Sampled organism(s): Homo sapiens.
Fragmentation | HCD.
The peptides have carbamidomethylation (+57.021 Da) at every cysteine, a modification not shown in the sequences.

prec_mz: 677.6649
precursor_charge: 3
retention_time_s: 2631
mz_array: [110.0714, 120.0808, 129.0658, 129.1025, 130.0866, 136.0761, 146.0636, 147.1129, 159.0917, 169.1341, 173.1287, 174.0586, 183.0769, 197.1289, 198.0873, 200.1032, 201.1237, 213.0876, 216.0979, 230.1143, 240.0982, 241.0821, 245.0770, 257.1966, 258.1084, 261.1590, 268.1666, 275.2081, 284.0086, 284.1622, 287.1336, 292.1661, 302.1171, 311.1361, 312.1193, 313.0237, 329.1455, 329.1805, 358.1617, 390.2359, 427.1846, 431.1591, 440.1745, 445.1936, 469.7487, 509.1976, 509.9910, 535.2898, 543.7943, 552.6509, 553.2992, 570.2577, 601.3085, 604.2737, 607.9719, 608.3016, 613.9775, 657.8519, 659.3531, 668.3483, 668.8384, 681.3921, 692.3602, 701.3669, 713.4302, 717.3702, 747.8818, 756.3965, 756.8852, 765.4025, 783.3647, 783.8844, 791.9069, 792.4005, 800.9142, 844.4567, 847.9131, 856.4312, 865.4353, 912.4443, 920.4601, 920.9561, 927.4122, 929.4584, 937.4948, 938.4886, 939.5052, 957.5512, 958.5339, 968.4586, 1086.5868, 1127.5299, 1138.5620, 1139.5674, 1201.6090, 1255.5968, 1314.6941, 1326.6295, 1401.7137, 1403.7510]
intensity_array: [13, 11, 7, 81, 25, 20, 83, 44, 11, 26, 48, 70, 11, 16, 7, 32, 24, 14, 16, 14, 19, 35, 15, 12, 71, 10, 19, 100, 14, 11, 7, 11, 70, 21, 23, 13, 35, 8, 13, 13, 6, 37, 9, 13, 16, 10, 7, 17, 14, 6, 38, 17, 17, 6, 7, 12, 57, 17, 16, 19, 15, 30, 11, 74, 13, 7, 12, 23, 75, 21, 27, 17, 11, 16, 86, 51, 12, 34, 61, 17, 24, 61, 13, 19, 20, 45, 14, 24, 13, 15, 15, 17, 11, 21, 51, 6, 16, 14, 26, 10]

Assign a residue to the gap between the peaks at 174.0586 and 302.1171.
The observed gap, 128.0585, agrees with the residue mass of glutamine (Q), 128.0586.

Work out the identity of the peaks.
147.1129 (y1) | 275.2081 (y2) | 390.2359 (y3) | 553.2992 (y4) | 681.3921 (y5) | 844.4567 (y6) | 1086.5868 (y8) | 543.7943 (y8++) | 1201.6090 (y9) | 601.3085 (y9++) | 1314.6941 (y10) | 657.8519 (y10++) | 701.3669 (y11++) | 765.4025 (y12++) | 800.9142 (y13++) | 865.4353 (y14++) | 929.4584 (y15++) | 174.0586 (b1) | 302.1171 (b2) | 431.1591 (b3) | 129.1025 (y1-H2O) | 130.0866 (y1-NH3) | 257.1966 (y2-H2O) | 535.2898 (y4-H2O) | 692.3602 (y11-H2O++) | 756.3965 (y12-H2O++) | 756.8852 (y12-NH3++) | 791.9069 (y13-H2O++) | 792.4005 (y13-NH3++) | 856.4312 (y14-H2O++) | 920.4601 (y15-H2O++) | 920.9561 (y15-NH3++) | 146.0636 (a1) | 173.1287 (internal SI-CO) | 198.0873 (internal QS-H2O) | 200.1032 (internal AQ) | 201.1237 (internal SI) | 216.0979 (internal QS) | 230.1143 (internal QE-CO) | 240.0982 (internal QE-H2O) | 245.0770 (internal DE) | 258.1084 (internal QE) | 287.1336 (internal AQS) | 292.1661 (internal YK) | 311.1361 (internal QEA-H2O) | 329.1455 (internal QEA) | 329.1805 (internal QSI) | 358.1617 (internal IDE) | 445.1936 (internal SIDE) | 570.2577 (internal YKYD) | 136.0761 (imm(Y))

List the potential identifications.
(ac)-MQEAQSIDEIYKYDKK (prob. 99%)

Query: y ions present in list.
y1, y2, y3, y4, y5, y6, y8, y9, y10, y11, y12, y13, y14 and y15.

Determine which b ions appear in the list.
b1, b2 and b3.

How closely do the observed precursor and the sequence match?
+3.1 ppm, based on a calculated m/z of 677.6628.

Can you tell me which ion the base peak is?
The peak at m/z 275.2081 is y2: the last 2 residues (KK), charge 1+.